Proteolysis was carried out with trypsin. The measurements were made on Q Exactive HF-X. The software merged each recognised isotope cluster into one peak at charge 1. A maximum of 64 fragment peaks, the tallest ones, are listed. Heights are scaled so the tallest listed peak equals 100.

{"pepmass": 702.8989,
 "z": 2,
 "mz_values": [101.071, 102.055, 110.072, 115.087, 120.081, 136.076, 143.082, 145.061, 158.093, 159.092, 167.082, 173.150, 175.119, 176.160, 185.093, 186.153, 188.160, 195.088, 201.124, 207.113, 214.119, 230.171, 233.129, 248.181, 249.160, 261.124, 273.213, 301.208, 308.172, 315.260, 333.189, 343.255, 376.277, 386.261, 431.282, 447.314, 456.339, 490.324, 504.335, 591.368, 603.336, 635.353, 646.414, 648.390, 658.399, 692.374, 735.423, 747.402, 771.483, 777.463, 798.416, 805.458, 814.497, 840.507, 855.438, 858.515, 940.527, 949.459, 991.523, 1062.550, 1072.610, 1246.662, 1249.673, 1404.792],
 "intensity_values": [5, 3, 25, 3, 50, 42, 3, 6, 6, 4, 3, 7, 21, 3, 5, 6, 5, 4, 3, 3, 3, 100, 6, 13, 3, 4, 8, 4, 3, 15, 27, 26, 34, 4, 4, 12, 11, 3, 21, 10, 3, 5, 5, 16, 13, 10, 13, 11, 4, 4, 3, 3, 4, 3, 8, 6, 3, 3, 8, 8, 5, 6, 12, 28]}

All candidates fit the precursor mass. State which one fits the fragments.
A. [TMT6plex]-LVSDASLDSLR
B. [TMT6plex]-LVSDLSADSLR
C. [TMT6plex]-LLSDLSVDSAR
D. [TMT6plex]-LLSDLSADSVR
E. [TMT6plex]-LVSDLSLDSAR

C, sequence [TMT6plex]-LLSDLSVDSAR.

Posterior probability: 99%
Ions assigned: y1 175.119, y3 333.189, y7 747.402, y9 949.459, y10 1062.550, b1 343.255, b2 456.339, b4 658.399, b5 771.483, b6 858.515, b8 1072.610, y1-NH3 158.093, b6-H2O 840.507, a1 315.260, prec 1404.792, whole tag 230.171